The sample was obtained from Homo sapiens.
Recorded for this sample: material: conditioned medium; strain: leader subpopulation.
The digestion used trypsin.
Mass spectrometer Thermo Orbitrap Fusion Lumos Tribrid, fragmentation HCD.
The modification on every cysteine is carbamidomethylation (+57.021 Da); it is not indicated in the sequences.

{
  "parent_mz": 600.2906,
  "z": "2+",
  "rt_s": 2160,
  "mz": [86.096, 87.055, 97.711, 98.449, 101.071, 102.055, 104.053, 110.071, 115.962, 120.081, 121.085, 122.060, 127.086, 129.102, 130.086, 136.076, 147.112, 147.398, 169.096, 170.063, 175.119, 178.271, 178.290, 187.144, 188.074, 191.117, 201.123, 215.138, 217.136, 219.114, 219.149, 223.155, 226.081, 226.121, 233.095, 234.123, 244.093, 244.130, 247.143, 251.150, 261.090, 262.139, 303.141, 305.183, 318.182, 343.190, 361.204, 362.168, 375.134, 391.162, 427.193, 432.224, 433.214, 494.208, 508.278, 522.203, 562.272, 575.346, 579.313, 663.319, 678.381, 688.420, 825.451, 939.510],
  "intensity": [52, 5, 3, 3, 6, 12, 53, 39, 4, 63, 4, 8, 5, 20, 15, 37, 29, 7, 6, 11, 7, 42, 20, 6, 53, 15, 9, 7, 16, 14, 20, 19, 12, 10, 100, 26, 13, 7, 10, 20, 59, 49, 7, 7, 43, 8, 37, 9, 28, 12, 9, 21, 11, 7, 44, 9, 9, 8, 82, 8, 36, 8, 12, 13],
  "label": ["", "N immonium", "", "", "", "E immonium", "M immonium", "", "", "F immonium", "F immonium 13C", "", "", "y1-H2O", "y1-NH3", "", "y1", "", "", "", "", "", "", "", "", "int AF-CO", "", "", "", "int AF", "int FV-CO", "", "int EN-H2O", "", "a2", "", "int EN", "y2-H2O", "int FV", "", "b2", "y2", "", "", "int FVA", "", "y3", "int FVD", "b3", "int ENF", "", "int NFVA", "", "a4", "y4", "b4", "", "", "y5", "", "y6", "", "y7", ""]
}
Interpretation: MENFVAFVDK
How sure: near certain, 99%
Lower-ranked matches: none in contention
Formula: C55H82N12O16S
Calculated mass: 1198.5692 Da
Share of listed intensity explained: 62%
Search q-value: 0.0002
Species: Bos taurus
Cleavage: one end was not made by the enzyme
Residues whose order the peaks leave open: M1-E2